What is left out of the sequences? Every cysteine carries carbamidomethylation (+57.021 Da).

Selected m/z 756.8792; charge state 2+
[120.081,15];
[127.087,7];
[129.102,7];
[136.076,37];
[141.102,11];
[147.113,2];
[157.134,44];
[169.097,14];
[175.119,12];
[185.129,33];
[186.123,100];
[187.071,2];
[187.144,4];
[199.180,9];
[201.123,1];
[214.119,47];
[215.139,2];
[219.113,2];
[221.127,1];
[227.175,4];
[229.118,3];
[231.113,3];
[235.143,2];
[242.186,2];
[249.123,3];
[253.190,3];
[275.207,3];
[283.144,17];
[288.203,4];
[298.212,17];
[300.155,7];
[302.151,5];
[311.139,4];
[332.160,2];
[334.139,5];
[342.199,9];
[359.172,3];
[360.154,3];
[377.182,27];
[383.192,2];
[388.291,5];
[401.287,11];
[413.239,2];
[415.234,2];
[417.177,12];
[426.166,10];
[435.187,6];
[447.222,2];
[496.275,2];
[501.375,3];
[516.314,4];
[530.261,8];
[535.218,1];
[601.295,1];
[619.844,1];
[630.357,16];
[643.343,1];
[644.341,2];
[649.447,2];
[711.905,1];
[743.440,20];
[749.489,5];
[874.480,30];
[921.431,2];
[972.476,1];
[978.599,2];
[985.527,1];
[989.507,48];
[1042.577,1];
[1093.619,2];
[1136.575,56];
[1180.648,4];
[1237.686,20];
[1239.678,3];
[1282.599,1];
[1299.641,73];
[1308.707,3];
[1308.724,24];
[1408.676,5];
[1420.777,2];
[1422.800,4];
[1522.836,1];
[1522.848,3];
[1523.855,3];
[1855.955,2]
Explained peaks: {"Imm-F": 120.081, "Imm-Y": 136.076, "y1": 175.119, "a2": 186.123, "internal LI-CO": 199.180, "internal DL-CO": 201.123, "b2": 214.119, "internal LI": 227.175, "internal DL": 229.118, "internal YF-CO": 283.144, "y2": 288.203, "internal YF": 311.139, "b3-H2O": 359.172, "b3-NH3": 360.154, "b3": 377.182, "y3": 401.287, "internal YFD": 426.166, "y4": 516.314, "y5": 630.357, "y6": 743.440, "y7": 874.480, "y8-NH3": 972.476, "y8": 989.507, "y9": 1136.575, "y10": 1299.641}
Leading candidate: NVYFDMLNDLIR
Reliability: 99%
Other possibilities: -
Modified residues: none; Calculated monoisotopic mass: 1511.7442 Da; Matched intensity: 62%; Source protein: Uncharacterized protein (NEMVEDRAFT_v1g242245, A7S1R9); Protein positions: 289-300; Measured neutral mass: 1511.744 Da; Order not shown by the fragments: N1-V2

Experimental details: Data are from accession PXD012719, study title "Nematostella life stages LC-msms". Source organism: Nematostella vectensis. Peptides were generated by digestion with trypsin. Spectra were acquired on Q Exactive. Where isotope peaks gave a fragment's charge, it was converted to its singly charged m/z.